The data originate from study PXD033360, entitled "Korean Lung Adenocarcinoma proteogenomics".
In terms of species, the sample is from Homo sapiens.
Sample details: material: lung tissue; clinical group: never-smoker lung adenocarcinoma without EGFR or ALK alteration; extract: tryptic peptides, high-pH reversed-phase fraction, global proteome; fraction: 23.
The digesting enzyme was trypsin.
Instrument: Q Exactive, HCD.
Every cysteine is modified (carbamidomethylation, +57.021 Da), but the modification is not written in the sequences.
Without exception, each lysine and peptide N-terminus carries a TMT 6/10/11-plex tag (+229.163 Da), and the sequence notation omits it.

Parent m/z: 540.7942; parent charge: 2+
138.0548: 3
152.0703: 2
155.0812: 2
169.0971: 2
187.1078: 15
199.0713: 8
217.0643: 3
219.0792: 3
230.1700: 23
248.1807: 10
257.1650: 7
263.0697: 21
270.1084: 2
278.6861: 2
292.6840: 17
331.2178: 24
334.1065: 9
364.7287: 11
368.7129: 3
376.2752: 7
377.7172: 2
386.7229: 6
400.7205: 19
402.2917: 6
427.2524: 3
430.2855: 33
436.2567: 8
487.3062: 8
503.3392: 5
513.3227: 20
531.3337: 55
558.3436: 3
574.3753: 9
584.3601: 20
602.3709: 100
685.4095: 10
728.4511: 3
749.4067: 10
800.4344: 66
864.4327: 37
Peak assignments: {"internal AM[Oxidation]": 219.0792, "intact tag": 230.1700, "internal M[Oxidation]D": 263.0697, "b1": 331.2178, "internal AM[Oxidation]D": 334.1065, "a2": 402.2917, "b2": 430.2855, "a3": 503.3392, "b3-H2O": 513.3227, "b3": 531.3337, "a4": 574.3753, "b4-H2O": 584.3601, "b4": 602.3709, "b5-CH4SO": 685.4095, "b5": 749.4067, "b6-CH4SO": 800.4344, "b6": 864.4327}
Proposed sequence: TVTAM[Oxidation]DVV
Match probability: 99%
Competing matches: n/a
Modified residues: oxidation on M5 | Error: +0.3 ppm | Share of listed intensity explained: 75% | Backbone bonds with an ion: 6 of 7 | Protein match: Histone H4 (H4C1, P62805) | Residues: 81-88 | Taxon: Homo sapiens | Termini: one end was not made by the enzyme